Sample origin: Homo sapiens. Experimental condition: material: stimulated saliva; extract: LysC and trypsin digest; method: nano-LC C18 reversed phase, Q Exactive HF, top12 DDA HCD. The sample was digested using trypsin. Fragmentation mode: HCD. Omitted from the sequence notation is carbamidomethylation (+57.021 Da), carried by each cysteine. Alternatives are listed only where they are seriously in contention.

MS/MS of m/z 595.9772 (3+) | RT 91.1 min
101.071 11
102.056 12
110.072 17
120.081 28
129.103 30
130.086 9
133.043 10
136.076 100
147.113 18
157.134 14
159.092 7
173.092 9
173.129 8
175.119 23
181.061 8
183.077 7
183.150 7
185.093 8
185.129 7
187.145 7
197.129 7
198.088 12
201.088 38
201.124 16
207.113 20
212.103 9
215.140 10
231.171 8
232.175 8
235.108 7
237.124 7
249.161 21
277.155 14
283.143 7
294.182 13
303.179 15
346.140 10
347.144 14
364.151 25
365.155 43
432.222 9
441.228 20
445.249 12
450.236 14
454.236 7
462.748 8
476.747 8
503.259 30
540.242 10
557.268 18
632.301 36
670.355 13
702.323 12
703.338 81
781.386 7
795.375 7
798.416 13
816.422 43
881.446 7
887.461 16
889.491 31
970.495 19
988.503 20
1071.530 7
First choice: KQN(deam)ANLQTAIAEAEQR
Chance of being right: 35%
Alternatives: KQ(deam)NANLQTAIAEAEQR, 35%; KQNAN(deam)LQTAIAEAEQR, 25%
These differ only in where the modification sits.
Protein's organism: Homo sapiens
Precursor neutral mass: 1784.910 Da
Fragment assignments under the best match: 101.071 imm(Q); 102.056 imm(E); 175.119 y1; 303.179 y2; 432.222 y3; 441.228 b8-H2O^2; 450.236 b8^2; 476.747 b9-H2O^2; 503.259 y4; 540.242 b5-NH3; 557.268 b5; 632.301 y5; 670.355 b6; 703.338 y6; 781.386 b7-NH3; 798.416 b7; 816.422 y7; 881.446 b8-H2O; 887.461 y8; 970.495 b9; 988.503 y9